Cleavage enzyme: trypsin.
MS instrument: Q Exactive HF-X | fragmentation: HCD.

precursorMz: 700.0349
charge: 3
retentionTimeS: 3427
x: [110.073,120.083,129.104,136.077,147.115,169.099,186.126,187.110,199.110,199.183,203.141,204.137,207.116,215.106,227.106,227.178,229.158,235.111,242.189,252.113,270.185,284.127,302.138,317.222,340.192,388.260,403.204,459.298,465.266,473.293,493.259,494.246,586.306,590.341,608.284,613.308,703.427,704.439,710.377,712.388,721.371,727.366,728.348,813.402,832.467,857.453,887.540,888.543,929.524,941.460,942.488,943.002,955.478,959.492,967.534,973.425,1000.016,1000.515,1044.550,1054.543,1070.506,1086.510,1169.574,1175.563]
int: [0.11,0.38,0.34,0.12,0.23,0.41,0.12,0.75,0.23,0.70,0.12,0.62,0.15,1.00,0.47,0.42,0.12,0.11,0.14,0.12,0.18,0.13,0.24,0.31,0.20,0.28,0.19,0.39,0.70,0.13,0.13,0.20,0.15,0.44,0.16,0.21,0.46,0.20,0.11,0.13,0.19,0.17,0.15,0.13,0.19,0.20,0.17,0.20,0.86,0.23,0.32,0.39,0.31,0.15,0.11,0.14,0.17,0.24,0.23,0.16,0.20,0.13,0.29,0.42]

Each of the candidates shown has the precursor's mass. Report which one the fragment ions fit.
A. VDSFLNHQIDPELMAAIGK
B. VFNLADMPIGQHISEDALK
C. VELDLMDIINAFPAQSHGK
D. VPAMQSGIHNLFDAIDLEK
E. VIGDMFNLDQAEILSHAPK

Final answer: A, VDSFLNHQIDPELMAAIGK. Matched b and y ions: 18 for A, 2 for B, 4 for C, 2 for D and 3 for E.

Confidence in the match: 99%
Marked peaks:
147.115	y1
204.137	y2
317.222	y3
388.260	y4
459.298	y5
590.341	y6
703.427	y7
832.467	y8
929.524	y9
465.266	y9²⁺
1044.550	y10
1000.016	y18²⁺
215.106	b2
302.138	b3
813.402	b7
941.460	b8
1054.543	b9
1169.574	b10
129.104	y1-H2O
186.126	y2-H2O
284.127	b3-H2O
187.110	a2
199.110	int. PE-CO
207.116	int. SF-CO
227.106	int. PE
235.111	int. SF
252.113	int. NH
340.192	int. PEL
493.259	int. LNHQ
494.246	int. HQID
613.308	int. PELMAA
110.073	immonium H
120.083	immonium F
1000.515	y18²⁺ 13C